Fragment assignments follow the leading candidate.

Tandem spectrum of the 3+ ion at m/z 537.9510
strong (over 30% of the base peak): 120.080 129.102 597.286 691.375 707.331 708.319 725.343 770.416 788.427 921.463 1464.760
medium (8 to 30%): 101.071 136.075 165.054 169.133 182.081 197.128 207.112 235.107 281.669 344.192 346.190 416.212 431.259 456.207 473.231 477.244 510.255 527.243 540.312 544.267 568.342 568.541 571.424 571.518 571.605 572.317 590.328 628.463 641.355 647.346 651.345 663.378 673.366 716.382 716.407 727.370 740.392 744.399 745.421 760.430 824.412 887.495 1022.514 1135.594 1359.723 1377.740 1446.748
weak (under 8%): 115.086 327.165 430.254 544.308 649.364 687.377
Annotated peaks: 182.081 y1 +Y | 510.255 y4 +KEA | 597.286 y5 +S | 725.343 y6 +Q | 824.412 y7 +V | 921.463 y8 +P | 1022.514 y9 +T | 1135.594 y10 +I | 1377.740 y12 +NK | 1464.760 y13 +S | 235.107 b2 +FS | 477.244 b4 +NK | 590.328 b5 +I | 691.375 b6 +T | 346.190 b6++ | 788.427 b7 +P | 887.495 b8 +V | 1359.723 b12 | 707.331 y6-H2O | 708.319 y6-NH3 | 1446.748 y13-H2O | 572.317 b5-H2O | 673.366 b6-H2O | 770.416 b7-H2O | 207.112 a2 | 663.378 a6 | 760.430 a7 | 169.133 PV-CO internal | 197.128 PV internal | 344.192 QSK internal | 416.212 SKEA internal | 473.231 QSKE internal | 540.312 PVQSK internal | 101.071 immonium Q | 120.080 immonium F | 136.075 immonium Y
Likeliest peptide: FSNKITPVQSKEAY, probability 99%
Chemical formula: C73H114N18O23; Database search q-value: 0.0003; Protein match: Adenylate kinase 4, mitochondrial (AK4, Q0VCP1); Precursor neutral mass: 1610.831 Da; Residues whose order the peaks leave open: N3-K4, K11-E12

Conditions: Origin (species): Bos taurus. Measurement was carried out with no protease digestion.